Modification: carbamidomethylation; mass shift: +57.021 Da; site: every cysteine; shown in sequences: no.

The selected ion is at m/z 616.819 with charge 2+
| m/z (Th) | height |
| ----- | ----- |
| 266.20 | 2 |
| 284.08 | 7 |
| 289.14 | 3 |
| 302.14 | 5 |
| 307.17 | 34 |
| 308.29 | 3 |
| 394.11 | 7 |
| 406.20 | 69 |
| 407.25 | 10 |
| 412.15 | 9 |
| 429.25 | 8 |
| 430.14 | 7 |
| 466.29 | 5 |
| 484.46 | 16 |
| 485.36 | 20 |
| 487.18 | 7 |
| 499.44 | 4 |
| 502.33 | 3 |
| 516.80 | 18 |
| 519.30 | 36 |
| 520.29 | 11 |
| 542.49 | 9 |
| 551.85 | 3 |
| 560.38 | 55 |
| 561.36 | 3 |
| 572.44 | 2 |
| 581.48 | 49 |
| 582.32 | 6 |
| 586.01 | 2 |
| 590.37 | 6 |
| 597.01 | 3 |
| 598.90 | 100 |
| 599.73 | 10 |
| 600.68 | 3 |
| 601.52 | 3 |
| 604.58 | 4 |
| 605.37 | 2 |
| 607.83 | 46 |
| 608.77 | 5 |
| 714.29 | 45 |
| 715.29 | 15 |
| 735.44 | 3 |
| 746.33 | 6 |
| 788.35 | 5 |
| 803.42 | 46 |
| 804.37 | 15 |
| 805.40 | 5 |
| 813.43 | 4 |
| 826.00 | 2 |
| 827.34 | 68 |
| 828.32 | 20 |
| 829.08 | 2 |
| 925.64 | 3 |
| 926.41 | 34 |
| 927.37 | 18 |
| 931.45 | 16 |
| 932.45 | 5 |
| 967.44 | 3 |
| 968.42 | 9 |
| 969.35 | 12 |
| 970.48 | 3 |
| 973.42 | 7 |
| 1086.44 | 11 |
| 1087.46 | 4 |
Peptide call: [Acetyl]-ASTQGQVIVCK
How sure: 0.99
Modified residues: acetylation on the N-terminus | Chemical formula: C51H89N15O18S | Explained intensity: 65% | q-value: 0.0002 | Protein match: S-(hydroxymethyl)glutathione dehydrogenase (KP509_09G017100, A0A8T2U4W2) | Organism: Ceratopteris richardii | Residues the ladder does not order: Q6-V7
Ions assigned:
307.17: y2
406.20: y3
519.30: y4
746.33: y6
803.42: y7
931.45: y8
466.29: y8 2+
516.80: y9 2+
560.38: y10 2+
302.14: b3
430.14: b4
487.18: b5
714.29: b7
827.34: b8
926.41: b9
1086.44: b10
289.14: y2-H2O
284.08: b3-H2O
412.15: b4-H2O
607.83: precursor-H2O 2+
407.25: y3 M+1
520.29: y4 M+1
715.29: b7 M+1
804.37: y7 M+1
828.32: b8 M+1
927.37: b9 M+1
932.45: y8 M+1
1087.46: b10 M+1

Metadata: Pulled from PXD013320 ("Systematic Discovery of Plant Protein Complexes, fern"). The origin of the sample is Ceratopteris richardii. Sample conditions: run type: fraction series; material: frond extract; extract: native extract, size exclusion chromatography. Protein digestion was performed with trypsin. The instrument in this experiment was Orbitrap Fusion. Fragment m/z values are accurate only to about 0.5.